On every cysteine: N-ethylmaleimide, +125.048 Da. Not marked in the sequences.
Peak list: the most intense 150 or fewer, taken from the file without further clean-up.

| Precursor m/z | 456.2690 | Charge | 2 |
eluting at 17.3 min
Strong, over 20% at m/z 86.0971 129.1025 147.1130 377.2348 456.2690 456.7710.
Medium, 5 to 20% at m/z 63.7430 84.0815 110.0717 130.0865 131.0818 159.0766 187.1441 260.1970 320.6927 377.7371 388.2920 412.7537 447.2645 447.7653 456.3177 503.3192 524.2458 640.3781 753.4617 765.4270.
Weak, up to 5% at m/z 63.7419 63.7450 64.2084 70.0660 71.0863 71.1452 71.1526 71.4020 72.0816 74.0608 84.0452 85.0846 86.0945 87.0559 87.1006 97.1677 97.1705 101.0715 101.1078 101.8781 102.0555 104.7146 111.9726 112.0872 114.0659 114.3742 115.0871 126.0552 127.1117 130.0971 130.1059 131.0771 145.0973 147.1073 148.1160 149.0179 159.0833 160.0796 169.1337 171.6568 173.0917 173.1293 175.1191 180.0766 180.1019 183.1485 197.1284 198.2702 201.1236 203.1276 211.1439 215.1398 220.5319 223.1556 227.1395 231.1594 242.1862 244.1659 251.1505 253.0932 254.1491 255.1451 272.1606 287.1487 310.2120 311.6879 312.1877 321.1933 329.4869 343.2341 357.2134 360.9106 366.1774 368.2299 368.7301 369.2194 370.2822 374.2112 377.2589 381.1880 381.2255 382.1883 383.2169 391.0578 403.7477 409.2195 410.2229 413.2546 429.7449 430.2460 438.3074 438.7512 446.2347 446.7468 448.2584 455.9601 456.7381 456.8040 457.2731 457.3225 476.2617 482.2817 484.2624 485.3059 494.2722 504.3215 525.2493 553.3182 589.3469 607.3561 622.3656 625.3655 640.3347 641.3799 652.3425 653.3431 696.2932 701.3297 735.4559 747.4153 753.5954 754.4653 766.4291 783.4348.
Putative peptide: SALHDKLK, 0.99
Modifications: none; Precursor error: -0.2 ppm; Cleavages seen: 7 of 7; From protein: Uncharacterized protein DmX (Rbcn-3A, Q24593); Organism: Drosophila melanogaster; Neutral mass: 910.523 Da
Peaks accounted for:
- 84.0815: immonium K-NH3
- 85.0846: immonium K-NH3 iso1
- 86.0971: immonium L/I
- 87.1006: immonium L/I iso1
- 101.1078: immonium K
- 110.0717: immonium H
- 129.1025: y1-H2O+
- 130.0865: y1-NH3+
- 130.1059: y1-H2O+ iso1
- 131.0818: a2+
- 147.1130: y1+
- 148.1160: y1+ iso1
- 159.0766: b2+
- 160.0796: b2+ iso1
- 223.1556: int(LH-CO)
- 242.1862: y2-H2O+
- 244.1659: a3+
- 251.1505: int(LH)
- 253.0932: int(HD)
- 254.1491: b3-H2O+
- 260.1970: y2+
- 272.1606: b3+
- 311.6879: y5-H2O++
- 312.1877: y5-H2O++ iso1
- 320.6927: y5++
- 321.1933: y5++ iso1
- 357.2134: int(DKL)
- 366.1774: int(LHD)
- 368.2299: y6-H2O++
- 368.7301: y6-H2O++ iso1
- 370.2822: y3-H2O+
- 374.2112: b7-H2O++
- 377.2348: y6++
- 377.7371: y6++ iso1
- 381.1880: int(HDK)
- 381.2255: a4+
- 382.1883: int(HDK) iso1
- 383.2169: b7++
- 388.2920: y3+
- 403.7477: y7-H2O++
- 409.2195: b4+
- 410.2229: b4+ iso1
- 412.7537: y7++
- 413.2546: y7++ iso1
- 447.2645: precursor-H2O++
- 447.7653: precursor-H2O++ iso1
- 456.2690: precursor++
- 456.7710: precursor++ iso1
- 457.2731: precursor++ iso2
- 485.3059: y4-H2O+
- 494.2722: int(LHDK)
- 503.3192: y4+
- 504.3215: y4+ iso1
- 524.2458: b5+
- 525.2493: b5+ iso1
- 622.3656: y5-H2O+
- 640.3781: y5+
- 641.3799: y5+ iso1
- 652.3425: b6+
- 653.3431: b6+ iso1
- 735.4559: y6-H2O+
- 747.4153: b7-H2O+
- 753.4617: y6+
- 754.4653: y6+ iso1
- 765.4270: b7+
- 766.4291: b7+ iso1

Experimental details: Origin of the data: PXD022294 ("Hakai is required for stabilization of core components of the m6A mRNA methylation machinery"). The sample comes from Drosophila melanogaster. Conditions of this sample: strain: S2R+; material: cells; genotype: control knockdown (lacZ dsRNA). Digested with trypsin. Instrument: Q Exactive Plus; fragmentation: HCD.